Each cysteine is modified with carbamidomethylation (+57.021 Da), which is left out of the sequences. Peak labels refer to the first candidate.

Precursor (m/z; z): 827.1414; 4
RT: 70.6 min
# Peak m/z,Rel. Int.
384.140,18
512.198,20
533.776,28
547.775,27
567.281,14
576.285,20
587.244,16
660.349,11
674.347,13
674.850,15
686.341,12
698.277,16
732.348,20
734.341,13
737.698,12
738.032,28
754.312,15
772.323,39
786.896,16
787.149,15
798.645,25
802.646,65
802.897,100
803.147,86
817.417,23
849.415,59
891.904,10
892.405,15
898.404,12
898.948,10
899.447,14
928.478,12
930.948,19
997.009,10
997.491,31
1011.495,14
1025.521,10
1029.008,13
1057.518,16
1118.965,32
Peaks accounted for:
849.415: y18(2+)
930.948: y19(2+)
1029.008: y21(2+)
686.341: y21(3+)
1057.518: y22(2+)
737.698: y23(3+)
732.348: b8
817.417: y18-CH4SO(2+)
898.948: y19-CH4SO(2+)
997.009: y21-CH4SO(2+)
1025.521: y22-CH4SO(2+)
997.491: b11-H3PO4
547.775: b12-H3PO4(2+)
576.285: b13-H3PO4(2+)
674.347: b15-H3PO4(2+)
802.646: p-H3PO4(4+)
674.850: b15-H3PO4(2+) 13C
738.032: y23(3+) 13C
802.897: p-H3PO4(4+) 13C
803.147: p-H3PO4(4+) 13C2
899.447: y19-CH4SO(2+) 13C
Sequences that fit: {"RGMVSSGGPVS[+79.9663]PGPVYPGGRPGAGGLM[+15.9949]PGM[+15.9949]PGTR": "low, 60%"}
Neutral mass: 3304.536 Da

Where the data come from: Organism: Arabidopsis thaliana. Conditions of this sample: strain: Col-0; genotype: wild type; material: shoot; treatment: abscisic acid (ABA); dose: 50 µM; time: 90 min; extract: phosphopeptide enrichment (HAMMOC). Proteins were cut into peptides with trypsin. MS instrument: Q Exactive | fragmentation: HCD.